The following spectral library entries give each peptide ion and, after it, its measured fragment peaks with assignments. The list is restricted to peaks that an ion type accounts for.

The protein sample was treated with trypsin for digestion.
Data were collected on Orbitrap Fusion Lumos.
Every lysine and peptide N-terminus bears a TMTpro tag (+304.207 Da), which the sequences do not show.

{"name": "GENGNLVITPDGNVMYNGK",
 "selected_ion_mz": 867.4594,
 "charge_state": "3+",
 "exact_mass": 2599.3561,
 "peaks": [[305.2137, 143, "cleaved tag"], [384.1501, 176, "int(PDGN)"], [451.3198, 329, "y1"], [483.2184, 217, "int(PDGNV)"], [491.2769, 75, "b2"], [508.3412, 315, "y2"], [605.3185, 101, "b3"], [622.3839, 366, "y3"], [662.3411, 155, "b4"], [776.3842, 999, "b5"], [785.4476, 453, "y4"], [798.4127, 112, "y12-NH3++"], [861.4711, 181, "a6"], [889.4700, 710, "b6"], [916.4882, 394, "y5"], [960.5392, 76, "a7"], [988.5333, 484, "b7"], [1015.5505, 61, "y6"], [1101.6196, 318, "b8"], [1186.6066, 69, "y8"], [1202.6702, 212, "b9"], [1398.6959, 223, "y10"]]}
How sure: 99%

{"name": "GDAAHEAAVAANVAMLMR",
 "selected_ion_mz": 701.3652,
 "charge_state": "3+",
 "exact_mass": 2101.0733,
 "peaks": [[110.0711, 350, "Imm-H"], [175.1185, 83, "y1"], [272.1243, 27, "int(EAA)"], [289.1332, 32, "y2-NH3"], [305.2135, 35, "cleaved tag"], [338.1458, 57, "int(AHE)"], [378.7010, 653, "b5++"], [443.2220, 992, "b6++"], [477.2613, 122, "b2"], [478.7404, 999, "b7++"], [514.2590, 601, "b8++"], [548.2987, 182, "b3"], [550.2835, 50, "y4"], [563.7925, 129, "b9++"], [591.3425, 54, "a4"], [599.3125, 60, "b10++"], [619.3359, 827, "b4"], [621.3201, 95, "y5"], [691.8527, 58, "b12++"], [720.3894, 47, "y6"], [741.3913, 20, "b13++"], [756.3961, 27, "b5"], [834.4321, 162, "y7"], [905.4681, 233, "y8"], [976.5054, 541, "y9"], [1075.5754, 303, "y10"], [1146.6083, 198, "y11"], [1217.6470, 308, "y12"], [1346.6849, 175, "y13"]]}
How sure: 99%

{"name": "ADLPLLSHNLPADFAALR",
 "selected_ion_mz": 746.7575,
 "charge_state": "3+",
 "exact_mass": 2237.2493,
 "peaks": [[110.0710, 296, "Imm-H"], [175.1185, 71, "y1"], [183.1497, 20, "int(LP-CO)"], [197.1029, 39, "int(SH-CO)"], [207.0871, 25, "int(SH-H2O)"], [211.1436, 26, "int(LP)"], [224.1148, 20, "int(HN-CO)"], [225.0977, 69, "int(SH)"], [252.1087, 92, "int(HN)"], [271.1765, 19, "y2-NH3"], [284.1238, 46, "int(PAD)"], [290.1509, 19, "int(FAA)"], [321.1308, 22, "int(SHN-H2O)"], [324.2284, 20, "int(LPL)"], [339.1403, 83, "int(SHN)"], [359.2400, 20, "y3"], [365.1915, 36, "int(HNL)"], [376.2506, 55, "b1"], [430.2771, 24, "y4"], [430.7340, 17, "y8++"], [431.1932, 21, "int(PADF)"], [452.2249, 60, "int(LSHN)"], [491.2774, 378, "b2"], [502.2275, 36, "int(PADFA)"], [567.3340, 122, "b8-H2O++"], [573.2657, 42, "int(PADFAA)"], [576.3340, 85, "b8++"], [577.3442, 409, "y5"], [604.3615, 740, "b3"], [633.3610, 335, "b9++"], [689.9034, 92, "b10++"], [692.3724, 45, "y6"], [701.4144, 69, "b4"], [741.0792, 28, "prec-NH3+++"], [741.4146, 44, "prec-NH3+++ iso1"], [763.4086, 61, "y7"], [786.5031, 82, "a5"], [814.4971, 419, "b5"], [831.4601, 35, "b13++"], [831.9617, 44, "b13++ iso1"], [843.4333, 36, "y8-NH3"], [860.4600, 999, "y8"], [899.5861, 30, "a6"], [927.5814, 177, "b6"], [973.5443, 263, "y9"], [986.6219, 25, "a7"], [996.6031, 182, "b7-H2O"], [1014.6132, 231, "b7"], [1070.5616, 56, "y10-NH3"], [1087.5870, 359, "y10"], [1207.6180, 20, "y11-NH3"], [1224.6479, 92, "y11"], [1294.6593, 32, "y12-NH3"], [1311.6770, 139, "y12"], [1407.7402, 12, "y13-NH3"], [1424.7570, 41, "y13"], [1634.8923, 38, "y15"], [1635.9023, 72, "y15 iso1"]]}
How sure: 99%

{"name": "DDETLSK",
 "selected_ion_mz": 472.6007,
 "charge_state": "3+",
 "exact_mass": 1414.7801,
 "peaks": [[269.6797, 40, "y2++"], [305.2137, 229, "cleaved tag"], [420.2413, 116, "b1"], [451.3192, 515, "y1"], [520.3430, 61, "y2-H2O"], [535.2679, 500, "b2"], [538.3519, 999, "y2"], [664.3103, 538, "b3"], [737.3633, 110, "a4"], [747.3470, 415, "b4-H2O"], [765.3552, 424, "b4"], [996.5529, 50, "y6"]]}
How sure: 99%

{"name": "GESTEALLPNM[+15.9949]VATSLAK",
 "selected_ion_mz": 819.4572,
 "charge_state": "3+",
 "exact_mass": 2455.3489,
 "peaks": [[305.2137, 193, "cleaved tag"], [359.1374, 537, "int(PNM[+15.9949])"], [361.1502, 48, "int(NM[+15.9949]V)"], [451.3187, 593, "y1"], [458.2057, 257, "int(PNM[+15.9949]V)"], [522.3558, 798, "y2"], [529.2402, 103, "int(PNM[+15.9949]VA)"], [578.3087, 80, "b3"], [635.4380, 233, "y3"], [661.3444, 72, "b4-H2O"], [679.3566, 132, "b4"], [722.4689, 316, "y4"], [780.4075, 66, "a5"], [808.3965, 414, "b5"], [823.5201, 424, "y5"], [879.4352, 866, "b6"], [894.5586, 299, "y6"], [964.5257, 82, "a7"], [992.5189, 999, "b7"], [993.6205, 54, "y7"], [1105.6023, 905, "b8"], [1287.7512, 97, "y10-CH4SO"], [1351.7502, 80, "y10"]]}
How sure: 99%